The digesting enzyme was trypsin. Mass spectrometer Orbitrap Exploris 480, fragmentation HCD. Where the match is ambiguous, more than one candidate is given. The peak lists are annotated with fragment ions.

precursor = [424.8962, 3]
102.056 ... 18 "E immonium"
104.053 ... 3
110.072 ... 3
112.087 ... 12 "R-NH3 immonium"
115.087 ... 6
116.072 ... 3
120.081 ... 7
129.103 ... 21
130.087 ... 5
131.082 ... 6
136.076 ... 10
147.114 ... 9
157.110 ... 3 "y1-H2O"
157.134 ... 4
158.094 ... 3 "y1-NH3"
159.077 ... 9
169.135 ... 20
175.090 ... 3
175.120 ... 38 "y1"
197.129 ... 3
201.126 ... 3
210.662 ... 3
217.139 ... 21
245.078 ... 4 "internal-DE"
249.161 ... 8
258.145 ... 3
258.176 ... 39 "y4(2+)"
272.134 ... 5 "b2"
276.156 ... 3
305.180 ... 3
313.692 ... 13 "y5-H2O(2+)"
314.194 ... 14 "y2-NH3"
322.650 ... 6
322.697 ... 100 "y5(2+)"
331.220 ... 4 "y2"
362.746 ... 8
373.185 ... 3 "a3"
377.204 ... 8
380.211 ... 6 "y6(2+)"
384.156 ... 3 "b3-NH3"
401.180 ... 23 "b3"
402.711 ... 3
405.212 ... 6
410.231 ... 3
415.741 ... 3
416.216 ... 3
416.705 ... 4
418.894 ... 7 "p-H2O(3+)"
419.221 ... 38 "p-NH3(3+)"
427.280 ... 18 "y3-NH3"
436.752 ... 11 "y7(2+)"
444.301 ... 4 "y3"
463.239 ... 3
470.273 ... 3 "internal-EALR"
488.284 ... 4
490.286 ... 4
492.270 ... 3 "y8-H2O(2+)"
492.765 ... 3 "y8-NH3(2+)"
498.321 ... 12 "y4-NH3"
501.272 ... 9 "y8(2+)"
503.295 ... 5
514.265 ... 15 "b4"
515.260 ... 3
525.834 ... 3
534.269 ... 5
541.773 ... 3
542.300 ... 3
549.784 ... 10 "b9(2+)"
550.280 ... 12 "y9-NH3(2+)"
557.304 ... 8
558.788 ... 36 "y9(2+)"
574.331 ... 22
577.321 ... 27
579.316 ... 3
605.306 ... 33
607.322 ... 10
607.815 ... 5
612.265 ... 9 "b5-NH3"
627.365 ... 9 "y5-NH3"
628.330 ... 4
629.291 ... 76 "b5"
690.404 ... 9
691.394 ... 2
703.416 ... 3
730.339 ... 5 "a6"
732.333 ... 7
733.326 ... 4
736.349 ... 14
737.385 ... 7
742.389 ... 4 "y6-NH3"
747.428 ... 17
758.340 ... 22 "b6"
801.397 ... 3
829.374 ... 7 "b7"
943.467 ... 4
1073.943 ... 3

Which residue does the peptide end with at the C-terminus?
Arginine, i.e. R.

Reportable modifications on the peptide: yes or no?
No modification to report.

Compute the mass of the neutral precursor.
Subtract 1.00728 from the m/z and multiply the result by 3: 1271.667 Da.

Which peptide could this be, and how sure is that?
RDELDEALRR
Reliability: 99%
Further peaks fit a co-eluting peptide: TGISLTEK (2+), giving y1 147.114, b2 159.077, y2 276.156, y3 377.204, y4 490.286, y5 577.321, y6 690.404, y7 747.428